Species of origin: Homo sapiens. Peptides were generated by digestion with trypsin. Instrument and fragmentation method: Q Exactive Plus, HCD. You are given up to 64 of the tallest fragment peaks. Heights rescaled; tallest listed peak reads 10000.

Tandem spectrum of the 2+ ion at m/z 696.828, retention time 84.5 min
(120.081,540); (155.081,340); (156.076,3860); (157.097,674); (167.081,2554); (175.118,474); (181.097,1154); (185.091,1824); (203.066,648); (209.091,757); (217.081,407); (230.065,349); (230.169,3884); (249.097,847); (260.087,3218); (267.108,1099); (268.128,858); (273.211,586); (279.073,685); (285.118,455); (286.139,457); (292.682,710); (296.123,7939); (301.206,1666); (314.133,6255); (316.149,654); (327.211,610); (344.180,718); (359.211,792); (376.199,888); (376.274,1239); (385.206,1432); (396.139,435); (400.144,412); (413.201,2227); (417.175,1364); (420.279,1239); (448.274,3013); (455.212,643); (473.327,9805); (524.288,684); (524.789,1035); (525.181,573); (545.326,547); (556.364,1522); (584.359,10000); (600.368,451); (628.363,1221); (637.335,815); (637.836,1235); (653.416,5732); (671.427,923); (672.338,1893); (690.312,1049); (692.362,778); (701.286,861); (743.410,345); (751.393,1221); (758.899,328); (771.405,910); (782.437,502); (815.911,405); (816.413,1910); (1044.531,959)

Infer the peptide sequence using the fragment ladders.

In neutral form, the 2+ precursor at m/z 696.828 has a mass of 1391.641 Da.

y ladder as read from the C-terminus, with water plus a proton (19.018) as the base:
y1 156.076: +137.058 = H
y2 285.118: +129.042 = E
y3 400.144: +115.026 = D
y ion 701.286: +301.142 = a stretch that the mass alone does not identify
Last y ion to MH+: 691.36 = a stretch that the mass alone does not identify

Beginning at a proton (1.007), read the b ions from the N-terminus:
b1 301.206: +300.199 = A with the terminal +229.16
b2 448.274: +147.068 = F
b3 545.326: +97.052 = P
b4 692.362: +147.036 = M(+15.99)

Result: (+229.16)-AFPM(+15.99)<gap 301.142>DEH, incomplete where a mass is shown.

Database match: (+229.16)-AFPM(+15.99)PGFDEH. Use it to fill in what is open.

301.142 = PGF (calculated 301.143)
Peptide mass: 1391.638 Da (calculated).

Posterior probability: 99%
Explained peaks:
  120.08 immonium F
  156.08 y1
  230.17 intact tag
  267.11 y2-H2O
  273.21 a1
  285.12 y2
  301.21 b1
  400.14 y3
  420.28 a2
  448.27 b2
  545.33 b3
  628.36 b4-CH4SO
  692.36 b4
  701.29 y6
  771.41 b5-H2O
  782.44 b6-CH4SO
  1044.53 b8-CH4SO